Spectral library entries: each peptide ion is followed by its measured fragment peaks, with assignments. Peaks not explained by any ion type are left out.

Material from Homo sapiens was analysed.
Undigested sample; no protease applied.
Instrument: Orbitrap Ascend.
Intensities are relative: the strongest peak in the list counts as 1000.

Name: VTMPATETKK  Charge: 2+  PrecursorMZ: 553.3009
> 130.087|27 <y1-NH3>
> 147.113|31 <y1>
> 173.129|127 <a2>
> 183.113|67 <b2-H2O>
> 201.124|89 <b2>
> 257.197|76 <y2-H2O>
> 314.154|73 <b3-H2O>
> 503.769|33 <y9++>
> 606.347|28 <y5>
> 628.332|28 <PATETK internal>
> 677.384|27 <y6>
> 756.429|39 <y7-H2O>
> 774.437|1000 <y7>
> 905.483|462 <y8>
> 1006.529|53 <y9>
Est. probability: 99%

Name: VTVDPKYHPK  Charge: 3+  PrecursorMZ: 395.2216
> 110.072|32 <Imm-H>
> 130.086|23 <y1-NH3>
> 136.075|18 <Imm-Y>
> 147.113|43 <y1>
> 173.129|450 <a2>
> 183.113|43 <b2-H2O>
> 201.124|143 <b2>
> 226.155|147 <y2-H2O>
> 235.119|27 <HP internal>
> 244.166|255 <y2>
> 273.134|21 <YH-CO internal>
> 282.181|49 <b3-H2O>
> 301.130|93 <YH internal>
> 316.151|105 <TVD internal>
> 363.215|27 <y3-H2O>
> 381.225|47 <y3>
> 389.218|29 <prec-H2O+++>
> 415.219|29 <b4>
> 429.224|85 <KYH internal>
> 526.279|134 <y4-H2O>
> 533.788|19 <y9-H2O++>
> 544.289|212 <y4>
> 672.383|162 <y5>
> 769.438|1000 <y6>
> 866.453|18 <y7-H2O>
> 884.464|115 <y7>
> 1084.580|181 <y9>
Est. probability: 99%

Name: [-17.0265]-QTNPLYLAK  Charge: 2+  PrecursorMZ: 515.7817
> 129.102|126 <y1-H2O>
> 130.086|66 <y1-NH3>
> 136.076|103 <Imm-Y>
> 147.113|78 <y1>
> 185.092|39 <a2>
> 201.124|49 <y2-NH3>
> 213.087|36 <b2>
> 218.150|110 <y2>
> 309.120|81 <b3-H2O>
> 327.130|68 <b3>
> 331.234|160 <y3>
> 374.206|51 <PLY internal>
> 396.188|81 <a4>
> 424.181|98 <b4>
> 494.297|321 <y4>
> 509.273|45 <a5>
> 520.239|49 <b5-NH3>
> 537.266|73 <b5>
> 607.383|100 <y5>
> 700.328|54 <b6>
> 704.434|1000 <y6>
Est. probability: 99%

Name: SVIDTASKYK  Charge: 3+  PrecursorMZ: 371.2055
> 129.102|144 <y1-H2O>
> 159.113|1000 <a2>
> 187.108|59 <b2>
> 310.177|71 <y2>
> 525.305|110 <y4>
> 596.341|160 <y5>
> 697.389|527 <y6>
> 794.405|176 <y7-H2O>
> 812.415|565 <y7>
> 925.494|64 <y8>
Est. probability: 99%